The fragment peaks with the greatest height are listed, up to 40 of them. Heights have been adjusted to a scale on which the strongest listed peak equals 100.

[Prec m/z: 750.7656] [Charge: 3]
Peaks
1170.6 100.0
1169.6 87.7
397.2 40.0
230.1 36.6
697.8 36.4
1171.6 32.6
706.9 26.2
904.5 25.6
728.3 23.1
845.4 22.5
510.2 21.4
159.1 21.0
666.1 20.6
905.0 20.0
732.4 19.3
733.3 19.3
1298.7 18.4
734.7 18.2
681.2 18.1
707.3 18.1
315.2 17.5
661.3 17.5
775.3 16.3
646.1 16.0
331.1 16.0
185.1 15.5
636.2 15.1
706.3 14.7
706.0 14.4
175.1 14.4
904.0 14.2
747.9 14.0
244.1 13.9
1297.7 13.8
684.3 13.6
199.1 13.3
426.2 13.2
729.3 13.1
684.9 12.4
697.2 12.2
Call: TGAITPVAELKPVQLAGTTVQR (confidence 90%)
Formula: C99H172N28O31; Theoretical neutral mass: 2249.2743 Da; Precursor error: +0.3 ppm; Matched intensity: 33%; Cleavages seen: 10 of 21; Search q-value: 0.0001; Species: Trichodesmium erythraeum; Neutral mass: 2249.275 Da
Fragment annotation:
| m/z | ion |
|---|---|
| 1169.6 | y11 |
| 230.1 | b3 |
| 904.5 | y17(2+) |
| 845.4 | y8 |
| 159.1 | b2 |
| 732.4 | y7 |
| 661.3 | y6 |
| 331.1 | y6(2+) |
| 706.3 | y13(2+) |
| 175.1 | y1 |
| 1297.7 | y12 |
| 426.2 | b5-18 |

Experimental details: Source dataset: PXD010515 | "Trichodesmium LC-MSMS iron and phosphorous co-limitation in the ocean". This sample is of Trichodesmium erythraeum IMS101 origin. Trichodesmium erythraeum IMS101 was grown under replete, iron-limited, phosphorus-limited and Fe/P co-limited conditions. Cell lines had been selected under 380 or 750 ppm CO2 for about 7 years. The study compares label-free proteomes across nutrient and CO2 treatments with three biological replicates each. Recorded for this sample: strain: IMS101. Protein digestion was performed with trypsin. Tandem mass spectra were obtained on Orbitrap Fusion. MS2 resolution: low (0.5 m/z tolerance).